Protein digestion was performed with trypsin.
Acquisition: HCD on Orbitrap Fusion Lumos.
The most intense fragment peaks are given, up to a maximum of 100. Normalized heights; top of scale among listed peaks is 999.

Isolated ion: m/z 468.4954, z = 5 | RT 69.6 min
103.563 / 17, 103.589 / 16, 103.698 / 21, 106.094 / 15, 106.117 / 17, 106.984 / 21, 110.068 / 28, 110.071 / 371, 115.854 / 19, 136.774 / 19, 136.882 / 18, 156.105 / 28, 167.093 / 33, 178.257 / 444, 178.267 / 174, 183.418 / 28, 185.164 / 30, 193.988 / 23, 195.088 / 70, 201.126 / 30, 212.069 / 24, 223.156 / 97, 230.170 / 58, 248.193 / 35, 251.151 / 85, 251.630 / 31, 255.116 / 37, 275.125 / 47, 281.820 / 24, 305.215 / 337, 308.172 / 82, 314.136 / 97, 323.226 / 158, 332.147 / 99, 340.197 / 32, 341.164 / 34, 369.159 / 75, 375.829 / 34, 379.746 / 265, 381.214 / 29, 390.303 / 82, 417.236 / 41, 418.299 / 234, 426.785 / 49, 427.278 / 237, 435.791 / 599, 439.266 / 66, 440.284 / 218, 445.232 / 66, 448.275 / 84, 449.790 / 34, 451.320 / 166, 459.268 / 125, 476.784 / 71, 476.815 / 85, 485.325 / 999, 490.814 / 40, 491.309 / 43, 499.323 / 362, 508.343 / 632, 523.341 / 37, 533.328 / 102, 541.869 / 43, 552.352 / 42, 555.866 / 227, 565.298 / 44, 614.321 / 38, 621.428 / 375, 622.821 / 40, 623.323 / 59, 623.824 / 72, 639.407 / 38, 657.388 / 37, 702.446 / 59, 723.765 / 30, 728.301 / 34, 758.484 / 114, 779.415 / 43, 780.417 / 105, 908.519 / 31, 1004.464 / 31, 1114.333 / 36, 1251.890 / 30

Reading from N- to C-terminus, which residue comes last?
Lysine (K).

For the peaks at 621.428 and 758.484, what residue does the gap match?
They sit 137.056 apart, and that matches histidine (H) (residue mass 137.059).

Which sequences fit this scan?
[+304.2071]-LLGNM[+15.9949]IVIVLGHHLGK[+304.2071]
ID confidence: good, 90%

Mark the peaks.
- 451.320: y1
- 508.343: y2
- 621.428: y3
- 758.484: y4
- 379.746: y4²⁺
- 448.275: y5²⁺
- 476.784: y6²⁺
- 533.328: y7²⁺
- 639.407: y9²⁺
- 418.299: b1
- 702.446: b4
- 390.303: a1
- 308.172: int. LGH
- 332.147: int. GHH
- 445.232: int. LGHH
- 110.071: imm. H
- 305.215: intact tag

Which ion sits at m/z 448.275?
At m/z 448.275: y5²⁺, corresponding to the last 5 residues (HHLGK), charge 2+.

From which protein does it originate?
Hemoglobin subunit beta-1 (Hbb-b1, P02088), residues 106 to 121; it is shared, with other genes numbering 3.